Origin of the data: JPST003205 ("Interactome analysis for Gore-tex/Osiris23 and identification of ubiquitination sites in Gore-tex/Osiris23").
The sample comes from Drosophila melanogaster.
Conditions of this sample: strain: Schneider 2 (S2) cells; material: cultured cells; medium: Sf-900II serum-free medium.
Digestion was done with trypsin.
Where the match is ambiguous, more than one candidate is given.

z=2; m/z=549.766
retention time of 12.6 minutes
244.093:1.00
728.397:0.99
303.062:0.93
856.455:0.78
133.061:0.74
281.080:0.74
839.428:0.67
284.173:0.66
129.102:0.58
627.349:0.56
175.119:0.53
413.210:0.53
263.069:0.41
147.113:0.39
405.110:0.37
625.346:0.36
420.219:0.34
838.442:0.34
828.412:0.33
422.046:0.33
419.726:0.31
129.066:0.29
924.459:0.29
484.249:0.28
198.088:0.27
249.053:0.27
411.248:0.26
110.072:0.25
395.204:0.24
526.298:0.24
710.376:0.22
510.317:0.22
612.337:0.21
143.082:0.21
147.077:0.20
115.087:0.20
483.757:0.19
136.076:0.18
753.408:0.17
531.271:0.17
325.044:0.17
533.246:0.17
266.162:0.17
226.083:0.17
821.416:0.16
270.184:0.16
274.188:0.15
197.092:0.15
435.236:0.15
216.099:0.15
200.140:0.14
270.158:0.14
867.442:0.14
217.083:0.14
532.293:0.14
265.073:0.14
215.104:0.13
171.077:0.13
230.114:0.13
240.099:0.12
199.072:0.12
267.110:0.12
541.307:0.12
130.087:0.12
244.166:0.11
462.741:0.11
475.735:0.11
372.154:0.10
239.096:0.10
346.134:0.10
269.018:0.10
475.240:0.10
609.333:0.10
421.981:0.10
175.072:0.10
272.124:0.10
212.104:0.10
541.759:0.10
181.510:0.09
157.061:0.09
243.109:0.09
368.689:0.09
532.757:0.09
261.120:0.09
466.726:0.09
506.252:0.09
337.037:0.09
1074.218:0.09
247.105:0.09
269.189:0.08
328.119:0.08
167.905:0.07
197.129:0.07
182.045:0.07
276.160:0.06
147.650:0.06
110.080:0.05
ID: SSGNQDVHVR (90%)
PTMs: none; Molecular formula: C43H71N17O17; Observed mass: 1097.517 Da
Matched peaks:
- 110.072: immonium H
- 147.077: a2
- 157.061: b2-H2O
- 175.072: b2
- 175.119: y1
- 274.188: y2
- 328.119: b4-H2O
- 346.134: b4
- 368.689: y6-NH3²⁺
- 411.248: y3
- 462.741: y8²⁺
- 506.252: y9²⁺
- 510.317: y4
- 625.346: y5
- 753.408: y6
- 867.442: y7
- 924.459: y8